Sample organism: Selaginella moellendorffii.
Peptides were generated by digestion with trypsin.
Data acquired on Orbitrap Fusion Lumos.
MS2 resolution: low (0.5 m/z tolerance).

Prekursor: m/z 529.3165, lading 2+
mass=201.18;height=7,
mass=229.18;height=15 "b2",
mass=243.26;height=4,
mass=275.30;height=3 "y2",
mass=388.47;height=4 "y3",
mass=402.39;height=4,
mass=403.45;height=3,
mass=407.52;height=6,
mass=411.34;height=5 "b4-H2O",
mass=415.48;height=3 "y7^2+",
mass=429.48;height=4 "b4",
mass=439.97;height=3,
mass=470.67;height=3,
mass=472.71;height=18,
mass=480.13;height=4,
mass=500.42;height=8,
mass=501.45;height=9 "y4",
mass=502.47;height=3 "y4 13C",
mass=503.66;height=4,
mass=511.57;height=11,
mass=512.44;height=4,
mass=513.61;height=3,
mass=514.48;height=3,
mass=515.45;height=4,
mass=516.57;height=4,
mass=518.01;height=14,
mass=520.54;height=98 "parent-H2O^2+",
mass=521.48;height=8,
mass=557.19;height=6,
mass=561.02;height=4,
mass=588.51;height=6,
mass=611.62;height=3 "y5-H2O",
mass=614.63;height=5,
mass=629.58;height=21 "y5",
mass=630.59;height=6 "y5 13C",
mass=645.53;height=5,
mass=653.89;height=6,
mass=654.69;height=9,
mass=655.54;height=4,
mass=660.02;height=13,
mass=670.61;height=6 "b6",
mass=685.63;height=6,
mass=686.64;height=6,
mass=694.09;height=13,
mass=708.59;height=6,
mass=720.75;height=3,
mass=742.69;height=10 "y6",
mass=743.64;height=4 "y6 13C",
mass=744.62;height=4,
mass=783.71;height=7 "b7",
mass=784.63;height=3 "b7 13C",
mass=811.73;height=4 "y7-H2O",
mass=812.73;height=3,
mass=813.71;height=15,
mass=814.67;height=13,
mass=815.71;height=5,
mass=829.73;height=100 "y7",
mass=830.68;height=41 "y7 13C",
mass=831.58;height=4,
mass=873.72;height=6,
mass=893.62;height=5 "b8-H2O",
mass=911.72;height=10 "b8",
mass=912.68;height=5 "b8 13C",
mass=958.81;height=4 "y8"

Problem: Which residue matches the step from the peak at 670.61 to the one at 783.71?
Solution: Observed difference: 113.10. Matching residue: leucine or isoleucine (L/I). Residue mass: 113.08.

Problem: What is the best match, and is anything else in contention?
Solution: VESIQLLQK
Assignment confidence: 99%
Other possibilities: nothing close